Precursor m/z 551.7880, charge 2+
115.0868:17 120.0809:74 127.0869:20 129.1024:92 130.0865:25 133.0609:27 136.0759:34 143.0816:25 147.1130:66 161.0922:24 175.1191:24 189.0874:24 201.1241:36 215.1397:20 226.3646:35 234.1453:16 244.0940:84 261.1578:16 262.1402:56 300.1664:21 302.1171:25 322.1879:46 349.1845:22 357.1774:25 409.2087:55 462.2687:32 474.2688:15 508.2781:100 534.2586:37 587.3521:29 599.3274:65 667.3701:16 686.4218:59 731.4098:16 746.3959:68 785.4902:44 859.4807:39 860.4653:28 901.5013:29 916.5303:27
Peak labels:
175.1191 y(1)
349.1845 y(3)
462.2687 y(4)
599.3274 y(5)
300.1664 y(5) 2+
746.3959 y(6)
859.4807 y(7)
244.0940 b(2)
357.1774 b(3)
120.0809 imm F
Peptide: DQLFHLSSR [0.99]
Theoretical neutral mass: 1101.5567 Da
Mass error: +4.3 ppm
Backbone bonds with an ion: 6 of 8
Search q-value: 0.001
Taxon: Homo sapiens
Measured neutral mass: 1101.561 Da
Termini: one end was not made by the enzyme

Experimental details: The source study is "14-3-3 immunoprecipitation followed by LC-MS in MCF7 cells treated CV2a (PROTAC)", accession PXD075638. Species sampled: Homo sapiens. Pan-14-3-3 antibody immunoprecipitation from 1 mg lysate on protein A/G magnetic beads, on-bead trypsin digestion, C18 desalting; nanoLC C18 50 cm, 68 min gradient, Orbitrap Exploris 480, DDA HCD positive mode. Protein digestion was performed with trypsin. Tandem mass spectra were obtained on Orbitrap Exploris 480 by means of HCD fragmentation.